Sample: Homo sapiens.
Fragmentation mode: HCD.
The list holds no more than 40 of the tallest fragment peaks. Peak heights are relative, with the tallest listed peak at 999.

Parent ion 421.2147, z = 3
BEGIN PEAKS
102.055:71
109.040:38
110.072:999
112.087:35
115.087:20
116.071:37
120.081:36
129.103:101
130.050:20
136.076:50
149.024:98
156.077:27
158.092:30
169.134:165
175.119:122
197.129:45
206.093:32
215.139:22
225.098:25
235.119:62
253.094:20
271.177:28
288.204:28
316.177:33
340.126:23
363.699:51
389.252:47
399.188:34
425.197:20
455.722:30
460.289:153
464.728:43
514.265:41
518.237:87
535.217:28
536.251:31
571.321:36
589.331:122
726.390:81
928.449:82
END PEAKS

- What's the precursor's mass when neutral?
  1260.622 Da, obtained as 3 × (m/z − 1.00728).

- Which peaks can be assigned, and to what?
  y1 +R 175.119
y2 +L 288.204
y3 +T 389.252
y4 +A 460.289
y5 +E 589.331
y6 +H 726.390
y6^2 363.699
y8 +SD 928.449
y8^2 464.728
y9^2 +V 514.265
b2 +HP 235.119
b5 +VSD 536.251
y1-NH3 158.092
y2-NH3 271.177
y5-H2O 571.321
y8-H2O^2 455.722
b3-H2O 316.177
b5-H2O 518.237
int(PV-CO) 169.134
int(PV) 197.129
int(TL) 215.139
int(DH-CO) 225.098
int(DH) 253.094
int(SDH) 340.126
int(PVSD) 399.188
imm. E 102.055
imm. H 110.072
imm. R-NH3 112.087

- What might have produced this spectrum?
  HPVSDHEATLR
Estimated confidence: very strong, 99%
Also possible: -

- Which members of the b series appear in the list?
  b2 and b5.

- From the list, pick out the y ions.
  y1, y2, y3, y4, y5, y6, y8 and y9.

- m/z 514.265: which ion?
  m/z 514.265 is y9^2: the last 9 residues (VSDHEATLR), charge 2+.